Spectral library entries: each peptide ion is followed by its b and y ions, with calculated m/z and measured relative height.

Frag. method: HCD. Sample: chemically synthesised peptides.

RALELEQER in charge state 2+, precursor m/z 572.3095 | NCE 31
175.1190 [100] "y1",
712.3988 [38] "b6",
987.5106 [35] "y8",
969.5000 [35] "b8",
674.3468 [24] "y5",
583.3562 [24] "b5",
432.2201 [20] "y3",
470.2722 [20] "b4",
840.4574 [17] "b7",
916.4734 [16] "y7",
304.1616 [8] "y2",
341.2296 [8] "b3",
803.3893 [8] "y6",
561.2627 [6] "y4",
485.2536 [5] "b8 2+",
356.7030 [2] "b6 2+",
420.7323 [1] "b7 2+"

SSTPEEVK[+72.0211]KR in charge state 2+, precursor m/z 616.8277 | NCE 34
479.2718 [100] "y7 2+",
957.5364 [81] "y7",
731.4410 [27] "y5",
175.1190 [24] "y1",
860.4836 [20] "y6",
529.7957 [14] "y8 2+",
602.3984 [14] "y4",
503.3300 [10] "y3",
1058.5841 [6] "y8",
430.7455 [5] "y6 2+",
175.0713 [4] "b2",
373.1718 [3] "b4",
303.2139 [2] "y2",
276.1190 [2] "b3"

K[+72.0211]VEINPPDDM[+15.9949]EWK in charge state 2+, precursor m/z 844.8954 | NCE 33
1033.4296 [100] "y8",
429.2344 [63] "b3",
300.1918 [43] "b2",
1147.4724 [22] "y9",
936.3768 [15] "y7",
147.1128 [15] "y1",
1260.5565 [15] "y10",
1389.5991 [13] "y11",
542.3184 [9] "b4",
614.2817 [8] "b10 2+",
609.2701 [7] "y4",
656.3614 [5] "b5",
517.2184 [5] "y8 2+",
724.2971 [5] "y5"

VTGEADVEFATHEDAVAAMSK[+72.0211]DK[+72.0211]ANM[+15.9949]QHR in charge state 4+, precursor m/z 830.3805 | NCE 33
201.1234 [100] "b2",
1087.4949 [74] "y8",
175.1190 [62] "y1",
1374.6431 [58] "y10",
772.3519 [54] "y6",
701.3148 [47] "y5",
972.4680 [46] "y7",
1150.5233 [34] "y19 2+",
312.1779 [34] "y2",
486.7376 [32] "y7 2+",
1040.1328 [31] "y27 3+",
587.2719 [26] "y4",
916.0901 [26] "y23 3+",
978.1115 [24] "y25 3+",
824.3825 [22] "y13 2+",
387.1874 [22] "b4",
1099.9995 [22] "y18 2+",
1287.6110 [22] "y9",
687.8251 [22] "y10 2+",
440.2365 [20] "y3",
1505.6835 [19] "y11",
1324.0974 [18] "y22 2+",
672.3199 [18] "b7",
753.3454 [18] "y11 2+",
1259.5760 [17] "y21 2+",
954.4325 [17] "y24 3+",
1186.0419 [16] "y20 2+",
258.1448 [15] "b3",
883.0674 [15] "y22 3+",
644.3091 [14] "y9 2+",
733.6688 [14] "y18 3+",
1576.7206 [14] "y12",
1031.4701 [13] "y17 2+",
966.9487 [12] "y16 2+",
1647.7577 [12] "y13",
840.0532 [12] "y21 3+",
788.8640 [11] "y12 2+",
573.2515 [9] "b6",
351.1610 [9] "y5 2+",
1073.8154 [8] "y28 3+",
544.2511 [7] "y8 2+"

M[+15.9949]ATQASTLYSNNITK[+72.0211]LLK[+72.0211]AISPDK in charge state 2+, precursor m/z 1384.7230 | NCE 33
446.2245 [100] "y4",
830.4618 [52] "y7",
359.1925 [49] "y3",
630.3457 [45] "y6",
219.0798 [45] "b2",
943.5459 [36] "y8",
1357.7937 [33] "y11",
519.2231 [33] "b5",
1056.6299 [27] "y9",
1785.9956 [25] "y15",
559.3086 [24] "y5",
448.1860 [22] "b4",
1256.7460 [21] "y10",
147.1128 [17] "y1",
1949.0590 [16] "y16",
320.1275 [14] "b3",
1470.8778 [14] "y12",
262.1397 [10] "y2"

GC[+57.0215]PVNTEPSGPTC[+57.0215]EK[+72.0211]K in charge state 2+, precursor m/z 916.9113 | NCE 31
347.2289 [100] "y2",
891.4241 [47] "y7",
147.1128 [46] "y1",
414.1806 [43] "b4",
528.2235 [25] "b5",
476.2715 [21] "y3",
489.7317 [16] "y8 2+",
999.4200 [9] "b10",
636.3021 [9] "y4",
942.3986 [8] "b9",
602.7794 [5] "y10 2+",
218.0594 [1] "b2"

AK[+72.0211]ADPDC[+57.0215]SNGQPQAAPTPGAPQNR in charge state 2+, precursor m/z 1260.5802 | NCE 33
739.3846 [100] "y7",
1304.6705 [95] "y13",
937.4850 [83] "y9",
514.2732 [52] "y4",
1008.5221 [44] "y10",
175.1190 [30] "y1"

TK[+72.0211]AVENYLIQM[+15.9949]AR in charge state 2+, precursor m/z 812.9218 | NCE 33
373.2082 [100] "b3",
302.1711 [81] "b2",
1153.5670 [33] "y9",
1323.6726 [33] "y11",
175.1190 [28] "y1",
747.4182 [22] "y6",
521.2501 [20] "y4",
1252.6354 [19] "y10",
1024.5244 [19] "y8",
634.3341 [18] "y5",
374.2127 [14] "y6 2+",
910.4815 [13] "y7",
472.2766 [11] "b4",
393.1915 [10] "y3",
246.1561 [8] "y2",
1104.5935 [6] "b9",
601.3192 [3] "b5",
878.4254 [3] "b7"

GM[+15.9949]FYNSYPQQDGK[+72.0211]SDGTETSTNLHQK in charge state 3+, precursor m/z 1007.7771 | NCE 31
1071.9985 [100] "y19 2+",
205.0641 [47] "b2",
1153.5302 [31] "y20 2+",
352.1326 [24] "b3",
1254.0676 [21] "y22 2+",
412.2303 [19] "y3",
1409.1335 [17] "y24 2+",
1215.5964 [15] "y11",
147.1128 [15] "y1",
1197.0463 [15] "y21 2+",
740.4050 [14] "y6",
959.4429 [14] "y17 2+",
639.3573 [12] "y5",
709.3313 [11] "y13 2+",
976.3869 [11] "b8",
275.1714 [9] "y2",
879.3342 [8] "b7",
837.9001 [8] "y15 2+",
1057.5272 [7] "y9",
928.4847 [7] "y8",
629.2388 [6] "b5",
827.4370 [6] "y7",
1417.6554 [6] "y13",
1158.5750 [5] "y10",
515.1959 [3] "b4",
1335.5994 [3] "y23 2+",
464.7460 [3] "y8 2+",
525.3143 [3] "y4",
716.2708 [3] "b6",
1789.8198 [2] "y16",
846.3539 [1] "b14 2+",
1330.6233 [1] "y12"